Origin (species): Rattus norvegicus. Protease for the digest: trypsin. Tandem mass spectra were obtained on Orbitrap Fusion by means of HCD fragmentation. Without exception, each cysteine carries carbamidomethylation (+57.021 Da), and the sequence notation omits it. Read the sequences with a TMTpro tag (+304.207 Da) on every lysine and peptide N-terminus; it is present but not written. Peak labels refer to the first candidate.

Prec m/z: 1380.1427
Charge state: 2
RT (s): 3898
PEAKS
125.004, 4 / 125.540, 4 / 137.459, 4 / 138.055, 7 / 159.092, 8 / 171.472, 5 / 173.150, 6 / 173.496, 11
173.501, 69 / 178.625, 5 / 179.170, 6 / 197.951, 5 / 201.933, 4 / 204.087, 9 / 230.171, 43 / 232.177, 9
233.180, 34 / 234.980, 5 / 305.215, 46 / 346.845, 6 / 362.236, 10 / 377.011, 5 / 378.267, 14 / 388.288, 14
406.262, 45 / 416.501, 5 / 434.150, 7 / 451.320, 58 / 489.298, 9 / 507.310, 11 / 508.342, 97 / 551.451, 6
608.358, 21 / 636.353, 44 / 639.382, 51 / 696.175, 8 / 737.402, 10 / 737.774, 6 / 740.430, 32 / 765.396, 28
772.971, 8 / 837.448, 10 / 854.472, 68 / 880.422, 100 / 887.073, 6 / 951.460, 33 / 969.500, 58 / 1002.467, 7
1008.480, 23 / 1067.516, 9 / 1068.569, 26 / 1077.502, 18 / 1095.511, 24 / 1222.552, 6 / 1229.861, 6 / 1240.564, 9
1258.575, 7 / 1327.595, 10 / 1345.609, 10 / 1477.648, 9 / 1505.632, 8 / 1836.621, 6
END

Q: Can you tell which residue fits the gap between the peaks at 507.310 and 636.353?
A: Gap of 129.043 observed, consistent with residue mass 129.043 for glutamate (E).

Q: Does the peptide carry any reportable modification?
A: No modifications to list.

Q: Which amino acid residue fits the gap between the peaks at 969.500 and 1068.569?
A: The gap equals 99.069 and corresponds to valine (V), which has a residue mass of 99.068.

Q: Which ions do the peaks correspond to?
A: 451.320: y1 +K, 508.342: y2 +G, 639.382: y3 +M, 740.430: y4 +T, 854.472: y5 +N, 969.500: y6 +D, 1068.569: y7 +V, 406.262: b1 +T, 507.310: b2 +T, 636.353: b3 +E, 765.396: b4 +E, 880.422: b5 +D, 951.460: b6 +A, 1008.480: b7 +G, 1095.511: b8 +S, 1258.575: b9 +Y, 1345.609: b10 +S, 1505.632: b11 +C, 837.448: y5-NH3, 489.298: b2-H2O, 1077.502: b8-H2O, 1240.564: b9-H2O, 1327.595: b10-H2O, 378.267: a1, 608.358: a3, 737.402: a4, 1067.516: a8, 1477.648: a11, 434.150: internal-SCW, 159.092: Imm-W, 305.215: intact tag

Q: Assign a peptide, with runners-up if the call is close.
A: TTEEDAGSYSCWVDNTMGK [99%]

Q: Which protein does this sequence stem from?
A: Neural cell adhesion molecule L1-like protein (Chl1, M0RC17), residues 499 to 517; number of other genes with the same peptide: 1.

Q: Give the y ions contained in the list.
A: y1, y2, y3, y4, y5, y6 and y7.

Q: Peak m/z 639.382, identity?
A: For m/z 639.382, the assignment is y3: the last 3 residues (MGK), charge 1+.

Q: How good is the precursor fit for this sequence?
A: Theoretical m/z = 1380.1428, thus error = -0.1 ppm.